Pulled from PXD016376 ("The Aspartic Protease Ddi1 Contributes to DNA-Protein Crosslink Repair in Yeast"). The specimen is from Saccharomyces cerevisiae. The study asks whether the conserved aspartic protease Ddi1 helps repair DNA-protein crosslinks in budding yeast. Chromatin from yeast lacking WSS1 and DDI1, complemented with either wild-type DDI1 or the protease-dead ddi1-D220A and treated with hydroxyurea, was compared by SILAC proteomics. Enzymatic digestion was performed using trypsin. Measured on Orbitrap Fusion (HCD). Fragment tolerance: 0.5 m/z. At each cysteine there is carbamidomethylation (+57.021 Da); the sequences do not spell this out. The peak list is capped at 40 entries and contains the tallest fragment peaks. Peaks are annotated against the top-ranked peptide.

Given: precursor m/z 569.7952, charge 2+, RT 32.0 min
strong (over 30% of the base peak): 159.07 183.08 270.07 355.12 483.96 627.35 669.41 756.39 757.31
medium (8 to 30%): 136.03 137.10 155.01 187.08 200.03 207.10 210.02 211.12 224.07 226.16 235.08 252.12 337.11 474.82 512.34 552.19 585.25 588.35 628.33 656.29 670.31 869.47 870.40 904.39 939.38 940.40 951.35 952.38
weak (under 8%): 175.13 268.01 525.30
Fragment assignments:
ion	m/z
y(2)	226.16
y(3)	355.12
y(6)	669.41
y(7)	756.39
y(8)	869.47
y(9)++	483.96
y(10)++	512.34
b(3)	270.07
y(3)-H2O	337.11
b(2)-H2O	155.01
b(3)-H2O	252.12
y(6) isotope	670.31
y(7) isotope	757.31
y(8) isotope	870.40
Call: DGPLSTNVEAK(+8.01) (prob. 0.99)
PTMs: a heavy SILAC label on K11; Precursor error: +0.1 ppm; Intensity explained: 53%; Taxon: Saccharomyces cerevisiae; Neutral mass: 1137.576 Da; Residues the ladder does not order: T6-V8, A10-K11